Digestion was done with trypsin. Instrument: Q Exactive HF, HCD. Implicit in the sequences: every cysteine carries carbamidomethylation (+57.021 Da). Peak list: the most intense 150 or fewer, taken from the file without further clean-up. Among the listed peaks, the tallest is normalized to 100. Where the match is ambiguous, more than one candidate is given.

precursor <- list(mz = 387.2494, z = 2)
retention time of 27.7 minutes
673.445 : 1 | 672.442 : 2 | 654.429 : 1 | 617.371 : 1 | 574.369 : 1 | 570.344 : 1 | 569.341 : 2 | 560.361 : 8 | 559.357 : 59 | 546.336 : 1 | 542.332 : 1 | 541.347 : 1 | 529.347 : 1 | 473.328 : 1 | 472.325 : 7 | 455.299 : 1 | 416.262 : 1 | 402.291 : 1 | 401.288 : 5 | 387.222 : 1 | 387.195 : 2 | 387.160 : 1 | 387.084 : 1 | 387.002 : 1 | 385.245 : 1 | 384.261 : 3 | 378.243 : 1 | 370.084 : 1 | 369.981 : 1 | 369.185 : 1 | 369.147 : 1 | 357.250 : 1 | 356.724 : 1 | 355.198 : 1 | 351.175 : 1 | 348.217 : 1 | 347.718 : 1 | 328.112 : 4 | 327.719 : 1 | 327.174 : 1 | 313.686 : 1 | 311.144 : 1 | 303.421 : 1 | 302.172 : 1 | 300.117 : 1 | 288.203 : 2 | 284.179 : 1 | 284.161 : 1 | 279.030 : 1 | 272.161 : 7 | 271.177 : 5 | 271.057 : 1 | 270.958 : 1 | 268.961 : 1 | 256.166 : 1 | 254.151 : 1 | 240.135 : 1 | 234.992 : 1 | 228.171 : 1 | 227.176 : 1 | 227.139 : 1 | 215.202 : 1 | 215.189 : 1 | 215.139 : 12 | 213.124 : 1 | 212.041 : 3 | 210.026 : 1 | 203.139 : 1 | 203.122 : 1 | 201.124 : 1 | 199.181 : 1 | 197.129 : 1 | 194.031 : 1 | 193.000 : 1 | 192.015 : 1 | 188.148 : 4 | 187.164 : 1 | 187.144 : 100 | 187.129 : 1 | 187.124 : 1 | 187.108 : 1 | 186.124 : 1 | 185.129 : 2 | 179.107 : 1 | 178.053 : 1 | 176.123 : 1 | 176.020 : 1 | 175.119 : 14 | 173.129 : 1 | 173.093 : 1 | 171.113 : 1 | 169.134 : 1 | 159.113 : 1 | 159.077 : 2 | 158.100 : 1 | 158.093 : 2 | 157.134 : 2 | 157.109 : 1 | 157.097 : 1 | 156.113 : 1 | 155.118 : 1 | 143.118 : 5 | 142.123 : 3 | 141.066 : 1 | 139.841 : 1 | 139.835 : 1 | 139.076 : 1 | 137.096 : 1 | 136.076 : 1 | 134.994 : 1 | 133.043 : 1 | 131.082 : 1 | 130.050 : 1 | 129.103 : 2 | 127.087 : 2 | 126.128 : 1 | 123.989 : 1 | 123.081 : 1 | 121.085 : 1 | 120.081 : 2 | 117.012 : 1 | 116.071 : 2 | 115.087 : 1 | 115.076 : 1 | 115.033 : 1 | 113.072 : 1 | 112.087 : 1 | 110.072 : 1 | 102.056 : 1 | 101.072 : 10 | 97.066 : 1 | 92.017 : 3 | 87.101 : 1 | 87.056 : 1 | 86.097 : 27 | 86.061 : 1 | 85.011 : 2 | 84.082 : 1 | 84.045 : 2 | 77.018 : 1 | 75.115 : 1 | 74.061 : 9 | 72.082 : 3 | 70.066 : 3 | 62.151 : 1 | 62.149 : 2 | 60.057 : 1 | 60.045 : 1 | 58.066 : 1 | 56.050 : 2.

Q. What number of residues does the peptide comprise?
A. 7 amino acid residues.

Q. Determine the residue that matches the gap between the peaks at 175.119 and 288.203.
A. Observed 113.084, residue mass 113.084, matched to leucine or isoleucine (L/I).

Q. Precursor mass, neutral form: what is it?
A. A neutral mass of 772.484 Da follows from (m/z − 1.00728) × 2.

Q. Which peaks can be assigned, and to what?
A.
175.119 → y1 +R
288.203 → y2 +L
401.288 → y3 +L
472.325 → y4 +A
559.357 → y5 +S
672.442 → y6 +L
215.139 → b2 +TL
302.172 → b3 +S
157.109 → y1-H2O
158.093 → y1-NH3
271.177 → y2-NH3
384.261 → y3-NH3
455.299 → y4-NH3
541.347 → y5-H2O
542.332 → y5-NH3
654.429 → y6-H2O
327.719 → y6-H2O 2+
197.129 → b2-H2O
284.161 → b3-H2O
355.198 → b4-H2O
74.061 → a1
187.144 → a2
378.243 → prec-H2O 2+
131.082 → int(SA-CO)
141.066 → int(SA-H2O)
157.134 → int(AL-CO)
159.077 → int(SA)
173.129 → int(LS-CO)
185.129 → int(AL)
199.181 → int(LL-CO)
201.124 → int(LS)
227.176 → int(LL)
254.151 → int(LSA-H2O)
272.161 → int(LSA)
385.245 → int(LSAL)
60.045 → imm(S)
86.097 → imm(L/I)
112.087 → imm(R-NH3)
87.101 → imm(L/I) 13C
176.123 → y1 13C
188.148 → a2 13C
402.291 → y3 13C
473.328 → y4 13C
560.361 → y5 13C
673.445 → y6 13C

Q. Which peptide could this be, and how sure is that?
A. TLSALLR (confidence 0.99)

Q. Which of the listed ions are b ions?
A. b2 and b3.

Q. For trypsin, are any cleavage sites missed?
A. No missed cleavages.

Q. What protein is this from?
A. Tetratricopeptide repeat protein (NITINOP_0410, A0A0S4KQE5), residues 475 to 481.

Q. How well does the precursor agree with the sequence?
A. Since the calculated m/z is 387.2476, the error works out to +4.6 ppm.